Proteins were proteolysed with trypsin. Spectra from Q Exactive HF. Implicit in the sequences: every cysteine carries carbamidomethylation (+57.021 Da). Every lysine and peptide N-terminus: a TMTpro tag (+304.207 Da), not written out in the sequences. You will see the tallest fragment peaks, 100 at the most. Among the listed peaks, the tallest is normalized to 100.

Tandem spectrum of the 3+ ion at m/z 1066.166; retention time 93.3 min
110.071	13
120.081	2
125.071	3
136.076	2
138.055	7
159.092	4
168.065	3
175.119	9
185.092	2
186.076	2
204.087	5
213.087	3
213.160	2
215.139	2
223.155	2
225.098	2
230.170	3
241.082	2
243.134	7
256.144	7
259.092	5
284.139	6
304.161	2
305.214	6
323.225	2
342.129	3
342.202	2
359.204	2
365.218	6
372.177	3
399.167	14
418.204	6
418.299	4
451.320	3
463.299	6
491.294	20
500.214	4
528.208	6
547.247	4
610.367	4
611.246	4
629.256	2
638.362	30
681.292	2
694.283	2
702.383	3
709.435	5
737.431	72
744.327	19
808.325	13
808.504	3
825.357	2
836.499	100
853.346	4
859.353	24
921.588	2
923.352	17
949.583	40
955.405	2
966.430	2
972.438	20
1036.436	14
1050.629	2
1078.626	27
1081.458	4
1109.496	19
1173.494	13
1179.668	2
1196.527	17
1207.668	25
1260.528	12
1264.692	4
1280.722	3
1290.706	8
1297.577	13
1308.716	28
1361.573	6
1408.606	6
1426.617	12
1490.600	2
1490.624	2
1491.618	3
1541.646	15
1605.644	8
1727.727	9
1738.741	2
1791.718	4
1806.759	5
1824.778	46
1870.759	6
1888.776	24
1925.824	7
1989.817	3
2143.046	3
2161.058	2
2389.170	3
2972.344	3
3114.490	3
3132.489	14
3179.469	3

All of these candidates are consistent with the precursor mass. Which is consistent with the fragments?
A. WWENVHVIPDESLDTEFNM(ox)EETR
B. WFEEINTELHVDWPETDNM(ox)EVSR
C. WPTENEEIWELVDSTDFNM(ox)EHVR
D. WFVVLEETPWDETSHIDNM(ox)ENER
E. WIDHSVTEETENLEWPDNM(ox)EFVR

D fits best. Matched b and y ions stand at 4 for A, 3 for B, 2 for C, 27 for D and 2 for E.

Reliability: firm, 99%
Labelled peaks: 110.071 is imm(H), 120.081 is imm(F), 159.092 is imm(W), 175.119 is y1, 213.160 is internal VL, 215.139 is internal LE-CO, 225.098 is internal SH, 241.082 is internal EE-H2O, 243.134 is internal LE, 256.144 is internal PW-CO, 259.092 is internal EE, 284.139 is internal PW, 304.161 is y2, 305.214 is tag ion, 342.202 is internal VLE, 372.177 is internal LEE, 399.167 is internal PWD, 418.204 is y3, 463.299 is a1, 491.294 is b1, 500.214 is internal TPWD, 528.208 is internal PWDE, 547.247 is y4, 610.367 is a2, 629.256 is internal PWDET, 638.362 is b2, 681.292 is y11^2, 694.283 is y5, 709.435 is a3, 737.431 is b3, 744.327 is y6-CH4SO, 808.325 is y6, 808.504 is a4, 836.499 is b4, 859.353 is y7-CH4SO, 921.588 is a5, 923.352 is y7, 949.583 is b5, 972.438 is y8-CH4SO, 1036.436 is y8, 1050.629 is a6, 1078.626 is b6, 1109.496 is y9-CH4SO, 1173.494 is y9, 1179.668 is a7, 1196.527 is y10-CH4SO, 1207.668 is b7, 1260.528 is y10, 1280.722 is a8, 1290.706 is b8-H2O, 1297.577 is y11-CH4SO, 1308.716 is b8, 1361.573 is y11, 1426.617 is y12-CH4SO, 1490.624 is y12, 1491.618 is y12 13C, 1541.646 is y13-CH4SO, 1605.644 is y13, 1727.727 is y14-CH4SO, 1791.718 is y14, 1824.778 is y15-CH4SO, 1870.759 is y15-H2O, 1888.776 is y15, 1925.824 is y16-CH4SO, 1989.817 is y16, 2143.046 is b15-H2O, 2161.058 is b15, 2389.170 is b17